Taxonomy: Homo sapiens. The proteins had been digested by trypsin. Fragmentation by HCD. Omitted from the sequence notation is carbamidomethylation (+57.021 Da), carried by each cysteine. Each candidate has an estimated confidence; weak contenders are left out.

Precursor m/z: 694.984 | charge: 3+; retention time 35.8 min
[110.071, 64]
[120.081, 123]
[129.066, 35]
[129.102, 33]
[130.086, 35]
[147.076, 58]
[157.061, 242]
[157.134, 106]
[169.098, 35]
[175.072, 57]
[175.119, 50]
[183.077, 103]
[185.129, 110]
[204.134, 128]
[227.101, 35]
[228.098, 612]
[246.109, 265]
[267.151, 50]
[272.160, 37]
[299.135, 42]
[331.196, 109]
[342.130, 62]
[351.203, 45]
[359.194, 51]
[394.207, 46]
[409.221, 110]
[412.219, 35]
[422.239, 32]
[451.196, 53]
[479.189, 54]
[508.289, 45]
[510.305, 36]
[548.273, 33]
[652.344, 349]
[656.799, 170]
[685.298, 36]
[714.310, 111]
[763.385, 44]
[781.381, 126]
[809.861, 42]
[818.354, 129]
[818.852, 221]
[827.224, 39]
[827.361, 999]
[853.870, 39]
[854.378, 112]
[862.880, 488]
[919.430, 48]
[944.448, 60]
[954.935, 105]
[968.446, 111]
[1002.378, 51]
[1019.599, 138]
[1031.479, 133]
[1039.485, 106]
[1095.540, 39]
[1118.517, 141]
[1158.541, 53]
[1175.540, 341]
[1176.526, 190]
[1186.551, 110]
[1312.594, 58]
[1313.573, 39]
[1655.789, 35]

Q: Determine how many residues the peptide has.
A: The peptide is 20 residues long.

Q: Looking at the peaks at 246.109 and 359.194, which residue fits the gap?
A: The interval measures 113.085 and matches leucine or isoleucine (L/I), residue mass 113.084.

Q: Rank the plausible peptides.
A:
  SSALAPEDHGSSYEGSVSFR 99%

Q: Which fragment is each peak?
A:
175.119: y1
409.221: y3
508.289: y4
652.344: y6
781.381: y7
944.448: y8
1031.479: y9
1118.517: y10
1175.540: y11
1312.594: y12
656.799: y12(2+)
714.310: y13(2+)
827.361: y15(2+)
862.880: y16(2+)
919.430: y17(2+)
954.935: y18(2+)
175.072: b2
246.109: b3
359.194: b4
763.385: y7-H2O
818.354: y15-H2O(2+)
818.852: y15-NH3(2+)
853.870: y16-H2O(2+)
854.378: y16-NH3(2+)
157.061: b2-H2O
228.098: b3-H2O
412.219: b5-H2O
147.076: a2
331.196: a4
157.134: int AL-CO
169.098: int AP
185.129: int AL
227.101: int PE
272.160: int SAL
342.130: int PED
479.189: int PEDH
110.071: imm(H)
120.081: imm(F)